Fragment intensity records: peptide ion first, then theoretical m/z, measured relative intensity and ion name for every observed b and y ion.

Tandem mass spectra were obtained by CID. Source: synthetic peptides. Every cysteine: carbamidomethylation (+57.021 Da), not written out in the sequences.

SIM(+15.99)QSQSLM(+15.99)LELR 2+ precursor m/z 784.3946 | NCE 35
	Mz 288.203 Int 13.4 "y2"
	Mz 348.159 Int 4.9 "b3"
	Mz 417.246 Int 16.2 "y3"
	Mz 439.244 Int 0.1 "y7++"
	Mz 476.217 Int 5.7 "b4"
	Mz 503.273 Int 0.2 "y8++"
	Mz 530.330 Int 25.7 "y4"
	Mz 563.249 Int 10.0 "b5"
	Mz 610.819 Int 1.1 "y10++"
	Mz 677.365 Int 29.3 "y5"
	Mz 684.336 Int 100.0 "y11++"
	Mz 691.308 Int 9.7 "b6"
	Mz 740.879 Int 2.0 "y12++"
	Mz 778.340 Int 0.1 "b7"
	Mz 790.449 Int 7.3 "y6"
	Mz 877.481 Int 37.4 "y7"
	Mz 891.424 Int 5.7 "b8"
	Mz 1005.540 Int 25.9 "y8"
	Mz 1038.459 Int 12.1 "b9"
	Mz 1092.572 Int 24.6 "y9"
	Mz 1151.543 Int 10.4 "b10"
	Mz 1220.630 Int 18.9 "y10"
	Mz 1280.586 Int 13.4 "b11"
	Mz 1367.666 Int 1.7 "y11"
	Mz 1393.670 Int 7.5 "b12"

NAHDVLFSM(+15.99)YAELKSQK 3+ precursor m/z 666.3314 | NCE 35
	Mz 269.124 Int 2.5 "b5++"
	Mz 275.171 Int 5.9 "y2"
	Mz 302.195 Int 3.3 "y5++"
	Mz 323.146 Int 7.5 "b3"
	Mz 325.666 Int 2.6 "b6++"
	Mz 362.203 Int 25.5 "y3"
	Mz 366.716 Int 1.8 "y6++"
	Mz 399.201 Int 6.9 "b7++"
	Mz 402.235 Int 8.1 "y7++"
	Mz 438.173 Int 7.9 "b4"
	Mz 483.766 Int 20.6 "y8++"
	Mz 490.298 Int 16.4 "y4"
	Mz 516.234 Int 10.6 "b9++"
	Mz 537.242 Int 26.9 "b5"
	Mz 557.284 Int 16.6 "y9++"
	Mz 597.766 Int 9.5 "b10++"
	Mz 600.800 Int 40.6 "y10++"
	Mz 603.382 Int 38.2 "y5"
	Mz 633.285 Int 32.8 "b11++"
	Mz 650.326 Int 40.4 "b6"
	Mz 674.334 Int 19.4 "y11++"
	Mz 730.876 Int 32.0 "y12++"
	Mz 732.425 Int 29.0 "y6"
	Mz 754.348 Int 14.8 "b13++"
	Mz 780.411 Int 36.0 "y13++"
	Mz 797.394 Int 14.5 "b7"
	Mz 803.462 Int 19.7 "y7"
	Mz 818.395 Int 6.6 "b14++"
	Mz 837.924 Int 100.0 "y14++"
	Mz 861.911 Int 24.8 "b15++"
	Mz 884.426 Int 29.7 "b8"
	Mz 906.453 Int 58.0 "y15++"
	Mz 925.941 Int 5.7 "b16++"
	Mz 966.525 Int 13.2 "y8"
	Mz 1031.462 Int 16.1 "b9"
	Mz 1194.525 Int 10.1 "b10"
	Mz 1200.593 Int 1.2 "y10"
	Mz 1265.562 Int 3.6 "b11"
	Mz 1347.661 Int 2.4 "y11"
	Mz 1394.604 Int 1.6 "b12"
	Mz 1507.689 Int 1.6 "b13"

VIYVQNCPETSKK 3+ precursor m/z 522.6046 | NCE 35
	Mz 147.113 Int 0.1 "y1"
	Mz 181.624 Int 0.1 "y3++"
	Mz 213.160 Int 7.8 "b2"
	Mz 232.147 Int 0.4 "y4++"
	Mz 275.208 Int 0.1 "y2"
	Mz 345.195 Int 0.2 "y6++"
	Mz 362.240 Int 0.1 "y3"
	Mz 376.223 Int 1.5 "b3"
	Mz 425.210 Int 0.2 "y7++"
	Mz 463.287 Int 0.2 "y4"
	Mz 475.292 Int 0.7 "b4"
	Mz 482.232 Int 0.9 "y8++"
	Mz 546.261 Int 2.0 "y9++"
	Mz 595.795 Int 5.7 "y10++"
	Mz 603.350 Int 0.4 "b5"
	Mz 677.327 Int 100.0 "y11++"
	Mz 689.383 Int 0.5 "y6"
	Mz 717.393 Int 0.1 "b6"
	Mz 733.869 Int 3.5 "y12++"
	Mz 963.456 Int 0.1 "y8"
	Mz 1091.515 Int 0.1 "y9"

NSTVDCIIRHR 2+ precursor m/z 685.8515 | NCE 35
	Mz 202.082 Int 1.0 "b2"
	Mz 303.130 Int 0.6 "b3"
	Mz 312.178 Int 8.9 "y2"
	Mz 347.727 Int 0.3 "y5++"
	Mz 402.198 Int 0.6 "b4"
	Mz 427.743 Int 100.0 "y6++"
	Mz 468.279 Int 2.4 "y3"
	Mz 485.256 Int 3.3 "y7++"
	Mz 517.225 Int 2.2 "b5"
	Mz 530.266 Int 0.7 "b9++"
	Mz 534.790 Int 1.8 "y8++"
	Mz 581.363 Int 2.9 "y4"
	Mz 585.314 Int 5.2 "y9++"
	Mz 598.796 Int 3.9 "b10++"
	Mz 628.830 Int 5.3 "y10++"
	Mz 677.256 Int 81.8 "b6"
	Mz 694.447 Int 1.4 "y5"
	Mz 790.340 Int 1.5 "b7"
	Mz 854.478 Int 5.4 "y6"
	Mz 903.424 Int 0.9 "b8"
	Mz 969.505 Int 2.0 "y7"
	Mz 1059.525 Int 11.2 "b9"
	Mz 1068.573 Int 0.4 "y8"
	Mz 1169.621 Int 1.3 "y9"
	Mz 1196.584 Int 27.3 "b10"
	Mz 1256.653 Int 0.1 "y10"

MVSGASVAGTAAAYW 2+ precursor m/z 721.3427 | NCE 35
	Mz 205.097 Int 13.0 "y1"
	Mz 231.116 Int 1.0 "b2"
	Mz 318.148 Int 69.2 "b3"
	Mz 368.160 Int 3.1 "y2"
	Mz 375.170 Int 2.6 "b4"
	Mz 439.198 Int 2.5 "y3"
	Mz 446.207 Int 2.8 "b5"
	Mz 510.235 Int 8.9 "y4"
	Mz 533.239 Int 10.5 "b6"
	Mz 581.272 Int 10.3 "y5"
	Mz 632.307 Int 15.0 "b7"
	Mz 682.320 Int 9.4 "y6"
	Mz 703.344 Int 77.8 "b8"
	Mz 739.341 Int 9.5 "y7"
	Mz 760.366 Int 4.6 "b9"
	Mz 810.378 Int 10.8 "y8"
	Mz 861.413 Int 5.6 "b10"
	Mz 909.446 Int 8.6 "y9"
	Mz 932.451 Int 4.1 "b11"
	Mz 996.479 Int 7.5 "y10"
	Mz 1003.488 Int 3.6 "b12"
	Mz 1067.516 Int 3.6 "y11"
	Mz 1074.525 Int 3.0 "b13"
	Mz 1124.537 Int 100.0 "y12"
	Mz 1211.569 Int 0.8 "y13"
	Mz 1237.588 Int 68.4 "b14"
	Mz 1310.638 Int 1.9 "y14"

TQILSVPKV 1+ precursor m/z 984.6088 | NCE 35
	Mz 343.198 Int 100.0 "b3"
	Mz 343.234 Int 100.0 "y3"
	Mz 442.302 Int 27.1 "y4"
	Mz 456.282 Int 18.5 "b4"
	Mz 529.334 Int 49.5 "y5"
	Mz 543.314 Int 19.0 "b5"
	Mz 642.382 Int 81.2 "b6"
	Mz 642.419 Int 81.2 "y6"
	Mz 739.435 Int 2.2 "b7"
	Mz 755.503 Int 24.3 "y7"
	Mz 867.530 Int 18.3 "b8"
	Mz 883.561 Int 2.4 "y8"

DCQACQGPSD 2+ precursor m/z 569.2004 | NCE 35
	Mz 221.077 Int 1.5 "y2"
	Mz 276.065 Int 4.0 "b2"
	Mz 318.130 Int 15.0 "y3"
	Mz 375.151 Int 64.2 "y4"
	Mz 404.123 Int 7.7 "b3"
	Mz 475.161 Int 53.6 "b4"
	Mz 503.210 Int 100.0 "y5"
	Mz 635.191 Int 52.7 "b5"
	Mz 663.240 Int 55.1 "y6"
	Mz 734.277 Int 12.8 "y7"
	Mz 763.250 Int 69.0 "b6"
	Mz 820.271 Int 20.1 "b7"
	Mz 862.336 Int 1.6 "y8"
	Mz 917.324 Int 0.7 "b8"
	Mz 1004.356 Int 2.8 "b9"

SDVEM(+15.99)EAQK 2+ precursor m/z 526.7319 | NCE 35
	Mz 203.066 Int 24.0 "b2"
	Mz 238.129 Int 5.1 "y4++"
	Mz 275.171 Int 20.3 "y2"
	Mz 302.135 Int 28.0 "b3"
	Mz 346.208 Int 22.2 "y3"
	Mz 376.168 Int 7.2 "y6++"
	Mz 425.702 Int 89.6 "y7++"
	Mz 431.177 Int 37.2 "b4"
	Mz 475.251 Int 44.3 "y4"
	Mz 483.216 Int 38.0 "y8++"
	Mz 578.213 Int 31.9 "b5"
	Mz 622.286 Int 66.4 "y5"
	Mz 707.255 Int 27.0 "b6"
	Mz 751.329 Int 100.0 "y6"
	Mz 778.292 Int 56.0 "b7"
	Mz 850.398 Int 63.5 "y7"
	Mz 906.351 Int 77.1 "b8"
	Mz 965.424 Int 1.9 "y8"